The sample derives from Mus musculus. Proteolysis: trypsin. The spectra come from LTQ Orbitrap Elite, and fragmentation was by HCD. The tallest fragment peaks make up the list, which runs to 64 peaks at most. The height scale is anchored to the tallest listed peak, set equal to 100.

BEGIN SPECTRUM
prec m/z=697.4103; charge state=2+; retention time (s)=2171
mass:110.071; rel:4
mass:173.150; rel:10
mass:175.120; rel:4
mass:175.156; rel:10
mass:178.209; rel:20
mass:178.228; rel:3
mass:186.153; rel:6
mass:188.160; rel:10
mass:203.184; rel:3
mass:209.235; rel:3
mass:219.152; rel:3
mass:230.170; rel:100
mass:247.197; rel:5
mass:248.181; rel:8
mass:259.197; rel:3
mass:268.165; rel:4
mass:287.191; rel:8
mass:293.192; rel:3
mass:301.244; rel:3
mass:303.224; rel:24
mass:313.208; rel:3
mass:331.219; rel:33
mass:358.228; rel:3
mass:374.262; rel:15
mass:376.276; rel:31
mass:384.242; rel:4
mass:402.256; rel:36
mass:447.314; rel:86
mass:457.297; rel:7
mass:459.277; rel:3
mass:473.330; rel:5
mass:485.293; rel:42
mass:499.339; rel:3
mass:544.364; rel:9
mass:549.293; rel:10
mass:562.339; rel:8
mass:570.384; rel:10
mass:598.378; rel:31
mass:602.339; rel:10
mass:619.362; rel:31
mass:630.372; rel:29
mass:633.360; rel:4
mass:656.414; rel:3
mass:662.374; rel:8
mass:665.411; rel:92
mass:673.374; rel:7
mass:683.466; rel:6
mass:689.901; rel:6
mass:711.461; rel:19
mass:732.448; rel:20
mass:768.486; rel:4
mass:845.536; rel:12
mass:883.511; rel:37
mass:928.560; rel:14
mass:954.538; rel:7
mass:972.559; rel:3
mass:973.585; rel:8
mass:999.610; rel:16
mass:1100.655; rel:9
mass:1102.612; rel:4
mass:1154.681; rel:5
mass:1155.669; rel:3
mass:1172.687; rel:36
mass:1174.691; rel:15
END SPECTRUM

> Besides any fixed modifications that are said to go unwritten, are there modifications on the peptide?
Yes; a TMT 6/10/11-plex tag on the N-terminus, oxidation on M3 and a TMT 6/10/11-plex tag on K9.

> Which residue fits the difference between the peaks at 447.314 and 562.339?
Observed 115.025, residue mass 115.027, matched to aspartate (D).

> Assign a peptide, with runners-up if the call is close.
[TMT6plex]-TAM[Oxidation]LLGDAK[TMT6plex]
ID confidence: 99%
Alternative assignments: nothing close

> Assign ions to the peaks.
230.17 -> intact tag, 303.22 -> a1, 331.22 -> b1, 374.26 -> a2, 376.28 -> y1, 384.24 -> b2-H2O, 402.26 -> b2, 447.31 -> y2, 485.29 -> b3-CH4SO, 549.29 -> b3, 562.34 -> y3, 598.38 -> b4-CH4SO, 602.34 -> y4-NH3, 619.36 -> y4, 662.37 -> b4, 665.41 -> precursor-CH4SO++, 711.46 -> b5-CH4SO, 732.45 -> y5, 768.49 -> b6-CH4SO, 845.54 -> y6, 883.51 -> b7-CH4SO, 999.61 -> y8-CH4SO

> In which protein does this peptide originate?
NAD(P) transhydrogenase, mitochondrial (Nnt, Q61941), residues 1062 to 1070.